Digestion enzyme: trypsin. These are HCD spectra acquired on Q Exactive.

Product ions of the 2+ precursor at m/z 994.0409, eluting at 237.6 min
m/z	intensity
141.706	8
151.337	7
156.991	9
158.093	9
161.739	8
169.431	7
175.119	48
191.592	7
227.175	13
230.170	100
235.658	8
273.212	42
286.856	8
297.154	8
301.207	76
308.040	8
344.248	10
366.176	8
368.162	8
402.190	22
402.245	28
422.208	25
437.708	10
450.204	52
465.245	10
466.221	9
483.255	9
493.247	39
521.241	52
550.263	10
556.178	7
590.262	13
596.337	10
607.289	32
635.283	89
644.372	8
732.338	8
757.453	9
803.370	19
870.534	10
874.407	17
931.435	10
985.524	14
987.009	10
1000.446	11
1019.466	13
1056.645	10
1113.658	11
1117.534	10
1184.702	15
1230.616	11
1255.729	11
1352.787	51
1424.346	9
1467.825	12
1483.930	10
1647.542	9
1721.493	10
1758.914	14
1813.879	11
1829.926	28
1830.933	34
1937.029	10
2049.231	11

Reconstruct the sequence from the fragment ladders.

The precursor at m/z 994.0409 with charge 2+ has a neutral mass of 1986.067 Da.

The y ions, taken from the C-terminus, build up from water plus a proton (19.018):
y1 175.119: +156.101 = R
y3 402.245: +227.126 = a gap that fits A + R, or L/I + N, or Q + V (order open)
y5 644.372: +242.127 = a gap that fits E + L/I (order open)
y6 757.453: +113.081 = L/I
y7 870.534: +113.081 = L/I
y9 1056.645: +186.111 = a gap that fits S + V (order open)
y10 1113.658: +57.013 = G
y11 1184.702: +71.044 = A
y12 1255.729: +71.027 = A
y13 1352.787: +97.058 = P
Difference between MH+ and the last y ion: 634.29 = a gap of unknown composition

b ladder from the N-terminus, baseline proton = 1.007:
b1 301.207: +300.200 = A with the terminal +229.16
b2 450.204: +148.997 = C(+45.99)
b3 521.241: +71.037 = A
b4 635.283: +114.042 = N
b5 732.338: +97.055 = P
b6 803.370: +71.032 = A
b7 874.407: +71.037 = A
b8 931.435: +57.028 = G
b? 1117.534: +186.099 = a gap that fits W, or S + V (order open)
b? 1230.616: +113.082 = L/I

Combined: [TMT6plex]-AC[Methylthio]ANPAAG[186.099]LL[242.127][227.126]R. These steps give only the mass of each gap. Any L could be I.

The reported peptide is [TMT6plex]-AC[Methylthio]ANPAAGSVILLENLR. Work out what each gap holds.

The gap of 186.099 is SV, calculated 186.100.
The gap of 242.127 is LE, calculated 242.127.
The gap of 227.126 is NL, calculated 227.127.
Calculated mass 1986.059 Da; observed 1986.067 Da.

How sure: very high
Peaks accounted for: 158.093 y1-NH3, 175.119 y1, 227.175 int(IL), 230.170 intact tag, 273.212 a1, 297.154 int(PAAG), 301.207 b1, 402.245 y3, 422.208 a2, 450.204 b2, 483.255 int(PAAGSV), 493.247 a3, 521.241 b3, 607.289 a4, 635.283 b4, 644.372 y5, 732.338 b5, 757.453 y6, 803.370 b6, 870.534 y7, 874.407 b7, 931.435 b8, 985.524 precursor-NH3²⁺, 1000.446 b9-H2O, 1056.645 y9, 1113.658 y10, 1117.534 b10, 1184.702 y11, 1230.616 b11, 1255.729 y12, 1352.787 y13